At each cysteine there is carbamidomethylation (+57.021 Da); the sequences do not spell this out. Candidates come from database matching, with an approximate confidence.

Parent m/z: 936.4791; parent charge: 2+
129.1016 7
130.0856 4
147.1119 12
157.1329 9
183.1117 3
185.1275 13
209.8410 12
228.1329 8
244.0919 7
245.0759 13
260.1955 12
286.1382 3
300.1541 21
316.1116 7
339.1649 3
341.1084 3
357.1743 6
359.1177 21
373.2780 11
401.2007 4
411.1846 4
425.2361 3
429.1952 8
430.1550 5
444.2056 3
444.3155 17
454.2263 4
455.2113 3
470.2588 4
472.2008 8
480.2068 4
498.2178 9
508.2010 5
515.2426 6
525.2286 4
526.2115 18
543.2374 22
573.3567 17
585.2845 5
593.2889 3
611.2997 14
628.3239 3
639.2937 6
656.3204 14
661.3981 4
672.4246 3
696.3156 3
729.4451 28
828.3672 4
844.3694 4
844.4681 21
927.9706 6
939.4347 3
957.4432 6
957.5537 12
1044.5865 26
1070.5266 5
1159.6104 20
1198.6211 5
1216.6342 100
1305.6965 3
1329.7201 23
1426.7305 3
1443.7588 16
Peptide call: LADENLGDSLDGVEALIK
Conf.: secure
Chemical formula: C80H134N20O31
Calculated monoisotopic mass: 1870.9524 Da
Matched intensity: 85%
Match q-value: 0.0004
Protein match: Spectrin alpha chain, non-erythrocytic 1-like (LOC116308157, A0A6P8J9G7)
Residues: 493-510
Peptide ends: one end was not made by the enzyme
Order taken from the database: L1-A2
Fragment assignments:
m/z 147.1119: y1+ +K
m/z 260.1955: y2+ +I
m/z 373.2780: y3+ +L
m/z 444.3155: y4+ +A
m/z 573.3567: y5+ +E
m/z 672.4246: y6+ +V
m/z 729.4451: y7+ +G
m/z 844.4681: y8+ +D
m/z 957.5537: y9+ +L
m/z 1044.5865: y10+ +S
m/z 1159.6104: y11+ +D
m/z 1216.6342: y12+ +G
m/z 1329.7201: y13+ +L
m/z 1443.7588: y14+ +N
m/z 185.1275: b2+ +LA
m/z 300.1541: b3+ +D
m/z 429.1952: b4+ +E
m/z 543.2374: b5+ +N
m/z 656.3204: b6+ +L
m/z 828.3672: b8+ +GD
m/z 129.1016: y1-H2O+
m/z 130.0856: y1-NH3+
m/z 1198.6211: y12-H2O+
m/z 1426.7305: y14-NH3+
m/z 411.1846: b4-H2O+
m/z 525.2286: b5-H2O+
m/z 526.2115: b5-NH3+
m/z 639.2937: b6-NH3+
m/z 696.3156: b7-NH3+
m/z 157.1329: a2+
m/z 401.2007: a4+
m/z 515.2426: a5+
m/z 628.3239: a6+
m/z 927.9706: p-NH3++
m/z 228.1329: internal NL
m/z 244.0919: internal EN
m/z 245.0759: internal DE
m/z 286.1382: internal LGD
m/z 316.1116: internal ADE
m/z 339.1649: internal ENL-H2O
m/z 341.1084: internal DEN-H2O
m/z 357.1743: internal ENL
m/z 359.1177: internal DEN
m/z 430.1550: internal ADEN
m/z 472.2008: internal DENL

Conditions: Species sampled: Actinia fragacea. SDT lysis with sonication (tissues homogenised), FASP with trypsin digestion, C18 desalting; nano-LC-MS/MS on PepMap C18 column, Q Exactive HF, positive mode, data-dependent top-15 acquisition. Conditions of this sample: extract: SDT buffer protein extract, trypsin digest. Proteolysis: trypsin. The experiment used Q Exactive HF as its mass spectrometer.